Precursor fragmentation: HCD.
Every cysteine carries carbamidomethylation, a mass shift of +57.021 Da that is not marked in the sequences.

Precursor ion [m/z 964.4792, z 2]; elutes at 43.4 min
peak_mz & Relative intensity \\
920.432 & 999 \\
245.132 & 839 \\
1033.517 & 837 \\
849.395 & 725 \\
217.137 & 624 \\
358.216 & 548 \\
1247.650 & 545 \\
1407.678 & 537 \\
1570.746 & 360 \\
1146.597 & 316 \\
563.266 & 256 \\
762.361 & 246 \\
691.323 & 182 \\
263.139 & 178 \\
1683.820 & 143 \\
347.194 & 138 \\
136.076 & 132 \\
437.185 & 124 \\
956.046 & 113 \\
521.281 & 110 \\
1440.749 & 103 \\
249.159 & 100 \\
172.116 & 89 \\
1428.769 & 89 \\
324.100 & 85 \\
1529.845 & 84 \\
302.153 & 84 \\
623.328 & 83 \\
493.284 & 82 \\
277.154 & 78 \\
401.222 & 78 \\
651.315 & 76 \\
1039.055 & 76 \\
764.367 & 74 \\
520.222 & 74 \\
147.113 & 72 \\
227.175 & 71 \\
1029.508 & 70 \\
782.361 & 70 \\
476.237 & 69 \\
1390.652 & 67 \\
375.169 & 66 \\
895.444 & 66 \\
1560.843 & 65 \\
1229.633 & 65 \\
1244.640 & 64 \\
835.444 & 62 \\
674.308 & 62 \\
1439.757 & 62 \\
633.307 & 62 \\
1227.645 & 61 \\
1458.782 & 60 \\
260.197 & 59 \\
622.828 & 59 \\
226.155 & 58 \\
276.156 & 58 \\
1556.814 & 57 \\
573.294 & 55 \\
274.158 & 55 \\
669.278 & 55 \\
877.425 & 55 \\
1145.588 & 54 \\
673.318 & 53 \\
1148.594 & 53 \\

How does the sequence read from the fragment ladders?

The precursor appears at m/z 964.4792 with charge 2+; its neutral mass is 1926.944 Da.

From the C-terminus, the y series, with water plus one proton (19.018) as its origin:
y1 147.113: +128.095 = K
y2 276.156: +129.043 = E
y3 347.194: +71.038 = A
y4 476.237: +129.043 = E
y5 563.266: +87.029 = S
y6 691.323: +128.057 = Q
y7 762.361: +71.038 = A
y8 849.395: +87.034 = S
y9 920.432: +71.037 = A
y10 1033.517: +113.085 = L/I
y11 1146.597: +113.080 = L/I
y12 1247.650: +101.053 = T
y13 1407.678: +160.028 = C(+57.02)
y14 1570.746: +163.068 = Y
y15 1683.820: +113.074 = L/I
What remains between the final y ion and the whole peptide (MH+)? 244.13 = a gap that fits F + P, or L/I + M (order open)

b ladder, read from the N-terminal end, beginning with a proton (1.007):
b2 245.132: +244.125 = a gap that fits F + P, or L/I + M (order open)
b3 358.216: +113.084 = L/I
b4 521.281: +163.065 = Y
b6 782.361: +261.080 = a gap that fits C(+57.02) + T, or M(+15.99) + N (order open)
b7 895.444: +113.083 = L/I

What the steps support is <gap 244.125>LYCTLLASAQSEAEK; they leave the rest open. Leu and Ile weigh the same, so both are written L.

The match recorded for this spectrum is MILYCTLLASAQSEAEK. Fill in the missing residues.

MI weighs 244.125, for the gap of 244.125.
The whole peptide comes to 1926.943 Da, against 1926.944 measured.

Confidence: near certain
Peak labels: imm(Y) = 136.076, y(1) = 147.113, a(2) = 217.137, internal IL = 227.175, b(2) = 245.132, internal LY-CO = 249.159, y(2) = 276.156, internal LY = 277.154, internal YC = 324.100, y(3) = 347.194, b(3) = 358.216, internal CTL = 375.169, internal LYC = 437.185, y(4) = 476.237, a(4) = 493.284, b(4) = 521.281, y(5) = 563.266, y(6)-H2O = 673.318, y(6)-NH3 = 674.308, y(6) = 691.323, y(7) = 762.361, b(6) = 782.361, y(8) = 849.395, b(7)-H2O = 877.425, b(7) = 895.444, y(9) = 920.432, y(10) = 1033.517, y(11) = 1146.597, b(10)-H2O = 1148.594, y(12)-H2O = 1229.633, y(12) = 1247.650, y(13)-NH3 = 1390.652, y(13) = 1407.678, y(14) = 1570.746, y(15) = 1683.820